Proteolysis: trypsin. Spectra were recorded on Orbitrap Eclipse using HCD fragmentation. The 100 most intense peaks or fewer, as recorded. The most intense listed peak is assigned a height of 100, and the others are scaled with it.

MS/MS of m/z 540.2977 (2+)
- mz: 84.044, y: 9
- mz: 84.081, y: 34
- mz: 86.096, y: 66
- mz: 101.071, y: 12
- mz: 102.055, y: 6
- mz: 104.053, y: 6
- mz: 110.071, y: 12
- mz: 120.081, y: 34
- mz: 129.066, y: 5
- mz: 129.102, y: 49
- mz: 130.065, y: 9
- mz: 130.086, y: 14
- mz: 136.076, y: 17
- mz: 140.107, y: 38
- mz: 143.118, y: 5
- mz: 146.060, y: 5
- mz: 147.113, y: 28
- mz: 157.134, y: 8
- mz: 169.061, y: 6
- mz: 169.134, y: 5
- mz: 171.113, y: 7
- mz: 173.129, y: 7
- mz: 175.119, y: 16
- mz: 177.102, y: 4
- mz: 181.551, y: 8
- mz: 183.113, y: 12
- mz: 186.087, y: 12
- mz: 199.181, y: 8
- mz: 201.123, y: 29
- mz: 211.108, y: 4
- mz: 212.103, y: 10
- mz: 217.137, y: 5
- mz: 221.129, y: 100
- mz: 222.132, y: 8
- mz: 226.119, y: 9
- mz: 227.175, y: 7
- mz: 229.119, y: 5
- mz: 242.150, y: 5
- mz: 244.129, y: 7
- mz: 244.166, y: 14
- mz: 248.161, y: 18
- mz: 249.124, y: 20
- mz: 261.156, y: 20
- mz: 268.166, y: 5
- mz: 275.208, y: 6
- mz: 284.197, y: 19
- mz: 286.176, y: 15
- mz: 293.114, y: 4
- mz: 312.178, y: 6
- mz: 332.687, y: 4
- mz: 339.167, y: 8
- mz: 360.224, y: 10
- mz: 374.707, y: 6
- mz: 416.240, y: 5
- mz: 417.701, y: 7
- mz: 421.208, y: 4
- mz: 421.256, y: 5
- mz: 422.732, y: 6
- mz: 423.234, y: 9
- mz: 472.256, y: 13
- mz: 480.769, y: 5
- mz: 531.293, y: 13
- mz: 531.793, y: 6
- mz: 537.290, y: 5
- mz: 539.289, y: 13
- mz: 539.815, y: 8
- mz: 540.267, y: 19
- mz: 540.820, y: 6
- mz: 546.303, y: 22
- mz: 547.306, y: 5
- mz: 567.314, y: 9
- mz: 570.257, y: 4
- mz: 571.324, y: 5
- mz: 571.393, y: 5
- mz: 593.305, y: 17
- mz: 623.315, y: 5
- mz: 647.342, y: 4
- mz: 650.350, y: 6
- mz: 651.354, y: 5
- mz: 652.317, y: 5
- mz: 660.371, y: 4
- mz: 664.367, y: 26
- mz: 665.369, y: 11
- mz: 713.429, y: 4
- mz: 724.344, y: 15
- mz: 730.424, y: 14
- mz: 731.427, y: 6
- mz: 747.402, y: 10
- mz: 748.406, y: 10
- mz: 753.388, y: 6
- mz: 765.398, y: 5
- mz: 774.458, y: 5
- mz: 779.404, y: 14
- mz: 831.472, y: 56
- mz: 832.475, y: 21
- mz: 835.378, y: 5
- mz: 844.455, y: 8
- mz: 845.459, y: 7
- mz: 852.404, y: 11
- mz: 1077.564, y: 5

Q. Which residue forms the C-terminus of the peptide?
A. K = lysine.

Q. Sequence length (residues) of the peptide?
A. A total of 8 residues.

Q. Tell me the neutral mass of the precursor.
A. Applying (m/z − 1.00728) × 2 yields 1078.581 Da.

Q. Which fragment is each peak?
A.
221.129 → a2
831.472 → y6
129.102 → y1-H2O
84.081 → imm K-NH3
120.081 → imm F
147.113 → y1
546.303 → y4
832.475 → y6 isotope
261.156 → y2
249.124 → b2
730.424 → y5
130.086 → y1-NH3
472.256 → internal TK(+56.03)W
531.293 → parent-H2O²⁺
360.224 → y3
222.132 → a2 isotope
244.129 → y2-NH3
531.793 → parent-H2O²⁺ isotope
731.427 → y5 isotope
571.324 → internal TK(+56.03)WV
480.769 → y7-H2O²⁺
416.240 → y6²⁺
547.306 → y4 isotope

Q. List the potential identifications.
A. TFTK(+56.03)WVNK (fairly high, 90%)

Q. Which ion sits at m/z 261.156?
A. Ion: y2. m/z: 261.156. Corresponds to the last 2 residues (NK), charge 1+.

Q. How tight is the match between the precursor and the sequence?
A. Expected m/z 540.2978; deviation -0.3 ppm.